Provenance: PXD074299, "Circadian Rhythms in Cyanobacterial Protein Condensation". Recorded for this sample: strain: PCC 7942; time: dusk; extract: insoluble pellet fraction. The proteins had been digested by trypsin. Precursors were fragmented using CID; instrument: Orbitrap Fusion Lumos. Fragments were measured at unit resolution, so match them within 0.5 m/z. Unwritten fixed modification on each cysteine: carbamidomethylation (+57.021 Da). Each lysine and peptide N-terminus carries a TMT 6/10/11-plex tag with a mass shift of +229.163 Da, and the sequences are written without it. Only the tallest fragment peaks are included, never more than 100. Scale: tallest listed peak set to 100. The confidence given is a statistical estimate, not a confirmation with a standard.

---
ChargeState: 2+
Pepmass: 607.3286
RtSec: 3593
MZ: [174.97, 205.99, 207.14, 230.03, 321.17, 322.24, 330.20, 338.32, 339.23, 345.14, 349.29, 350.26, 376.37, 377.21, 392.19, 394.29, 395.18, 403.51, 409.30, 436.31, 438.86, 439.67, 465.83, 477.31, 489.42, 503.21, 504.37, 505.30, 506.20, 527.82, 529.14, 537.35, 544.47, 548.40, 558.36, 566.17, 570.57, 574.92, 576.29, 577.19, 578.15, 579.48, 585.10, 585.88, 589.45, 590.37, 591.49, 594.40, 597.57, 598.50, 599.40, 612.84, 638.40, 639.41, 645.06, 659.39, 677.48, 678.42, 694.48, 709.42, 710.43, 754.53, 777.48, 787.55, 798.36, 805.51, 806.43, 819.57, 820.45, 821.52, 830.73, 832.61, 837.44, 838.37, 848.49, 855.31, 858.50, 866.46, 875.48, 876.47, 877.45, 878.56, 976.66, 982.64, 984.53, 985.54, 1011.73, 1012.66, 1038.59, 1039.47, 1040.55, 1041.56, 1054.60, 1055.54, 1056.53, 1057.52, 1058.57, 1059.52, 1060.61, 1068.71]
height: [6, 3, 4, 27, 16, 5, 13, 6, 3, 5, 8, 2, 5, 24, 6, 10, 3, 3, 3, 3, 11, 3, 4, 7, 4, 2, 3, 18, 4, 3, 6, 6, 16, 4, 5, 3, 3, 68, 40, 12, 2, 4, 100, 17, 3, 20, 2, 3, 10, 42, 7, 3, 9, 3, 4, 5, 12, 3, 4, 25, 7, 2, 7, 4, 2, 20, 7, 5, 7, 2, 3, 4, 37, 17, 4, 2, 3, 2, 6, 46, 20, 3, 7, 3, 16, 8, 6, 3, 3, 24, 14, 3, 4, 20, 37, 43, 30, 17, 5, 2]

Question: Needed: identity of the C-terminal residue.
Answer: Arginine [R].

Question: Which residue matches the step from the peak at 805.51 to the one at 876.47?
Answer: The gap equals 70.96 and corresponds to alanine (A), which has a residue mass of 71.04.

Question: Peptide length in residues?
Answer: 8 amino acid residues.

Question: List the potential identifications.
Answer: FQATQAYR (99%)

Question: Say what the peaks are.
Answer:
338.32,y2
409.30,y3
537.35,y4
638.40,y5
709.42,y6
837.44,y7
377.21,b1
505.30,b2
576.29,b3
677.48,b4
805.51,b5
876.47,b6
1039.47,b7
321.17,y2-NH3
392.19,y3-NH3
558.36,b3-H2O
659.39,b4-H2O
858.50,b6-H2O
349.29,a1
477.31,a2
548.40,a3
777.48,a5
848.49,a6
598.50,p-H2O^2
506.20,b2 M+1
577.19,b3 M+1
639.41,y5 M+1
678.42,b4 M+1
710.43,y6 M+1
806.43,b5 M+1
838.37,y7 M+1
877.45,b6 M+1
1040.55,b7 M+1

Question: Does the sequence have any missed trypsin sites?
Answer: Zero.